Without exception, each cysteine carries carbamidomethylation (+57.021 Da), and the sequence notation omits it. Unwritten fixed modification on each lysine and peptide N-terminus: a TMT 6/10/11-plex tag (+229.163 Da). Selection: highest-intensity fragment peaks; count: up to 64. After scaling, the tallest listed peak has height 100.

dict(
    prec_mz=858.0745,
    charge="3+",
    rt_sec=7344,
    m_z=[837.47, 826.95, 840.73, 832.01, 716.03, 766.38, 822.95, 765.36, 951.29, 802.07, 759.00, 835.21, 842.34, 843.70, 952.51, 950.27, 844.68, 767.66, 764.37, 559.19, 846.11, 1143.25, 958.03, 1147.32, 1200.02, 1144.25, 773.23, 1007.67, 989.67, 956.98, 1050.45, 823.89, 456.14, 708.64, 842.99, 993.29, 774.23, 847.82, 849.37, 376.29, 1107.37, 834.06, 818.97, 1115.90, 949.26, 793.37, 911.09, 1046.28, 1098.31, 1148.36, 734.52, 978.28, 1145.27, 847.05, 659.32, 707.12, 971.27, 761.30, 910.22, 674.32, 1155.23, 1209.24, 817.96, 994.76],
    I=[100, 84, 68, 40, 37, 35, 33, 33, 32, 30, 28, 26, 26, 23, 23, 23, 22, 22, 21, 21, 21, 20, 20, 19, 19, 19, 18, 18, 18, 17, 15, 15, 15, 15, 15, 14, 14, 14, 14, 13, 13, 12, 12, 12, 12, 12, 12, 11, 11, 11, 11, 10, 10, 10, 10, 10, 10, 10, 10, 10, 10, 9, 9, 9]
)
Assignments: y5 (659.32), y6 (773.23), y7 (910.22), y16^2 (1007.67), b3 (559.19), b5 (842.34), b6 (971.27), b12^2 (832.01), b11-H2O^2 (765.36), b12-H2O^2 (822.95), y3-H2O or y7^2 (456.14)
Sequence: LSEPWEGDFQEDHNANLWR
Chance of being right: 0.99
Next best: none
Chemical formula: C112[13C]4H163N30[15N]O36
Monoisotopic mass: 2571.1982 Da
Share of listed intensity explained: 18%
Bonds covered: 6 of 18
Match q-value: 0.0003
Protein's organism: Homo sapiens
Stretches of unproven order: L1-E3, P4-W5, G7-D12, A15-R19

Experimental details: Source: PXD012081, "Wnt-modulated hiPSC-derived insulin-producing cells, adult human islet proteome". Sample source (organism): Homo sapiens. Sample conditions: run type: fraction series; material: hiPSC-derived pancreatic endocrine cells and adult pancreatic islets (mixed in TMT pool); extract: basic pH reversed-phase peptide fraction. Protein digestion was performed with trypsin. Tandem mass spectra were obtained on Orbitrap Fusion by means of CID fragmentation. Fragment m/z values are accurate only to about 0.5.